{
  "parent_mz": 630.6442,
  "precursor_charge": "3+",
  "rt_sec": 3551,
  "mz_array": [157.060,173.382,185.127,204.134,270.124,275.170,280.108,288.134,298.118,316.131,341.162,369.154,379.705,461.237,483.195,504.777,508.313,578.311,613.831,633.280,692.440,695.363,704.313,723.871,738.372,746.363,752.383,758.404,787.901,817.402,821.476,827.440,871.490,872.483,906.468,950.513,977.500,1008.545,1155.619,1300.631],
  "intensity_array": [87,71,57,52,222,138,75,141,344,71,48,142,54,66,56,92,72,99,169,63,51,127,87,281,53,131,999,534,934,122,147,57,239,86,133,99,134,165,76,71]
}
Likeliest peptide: EWAGGYAFHLPTVADAGK (high, 99%)
Formula: C88H124N22O25; Precursor error: -0.0 ppm; Share of listed intensity explained: 72%; Protein's organism: Ferrimicrobium acidiphilum; Measured neutral mass: 1888.911 Da
Assignments: 204.13 y2 | 275.17 y3 | 288.13 a2 | 298.12 b2-18 | 316.13 b2 | 369.15 b3-18 | 379.71 y8^2 | 461.24 y5 | 483.20 b5-18 | 504.78 y10^2 | 578.31 y11^2 | 613.83 y12^2 | 695.36 y13^2 | 723.87 y14^2 | 752.38 y15^2 | 758.40 y8 | 787.90 y16^2 | 871.49 y9 | 1008.55 y10 | 1155.62 y11

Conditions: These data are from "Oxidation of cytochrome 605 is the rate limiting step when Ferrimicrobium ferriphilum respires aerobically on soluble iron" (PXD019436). Origin (species): Ferrimicrobium acidiphilum DSM 19497. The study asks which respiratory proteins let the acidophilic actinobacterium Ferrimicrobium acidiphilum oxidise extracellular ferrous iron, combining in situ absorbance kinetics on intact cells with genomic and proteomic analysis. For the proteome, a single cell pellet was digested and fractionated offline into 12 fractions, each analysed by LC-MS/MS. The proteins were cleaved with trypsin. MS/MS on Orbitrap Fusion, fragmentation by HCD.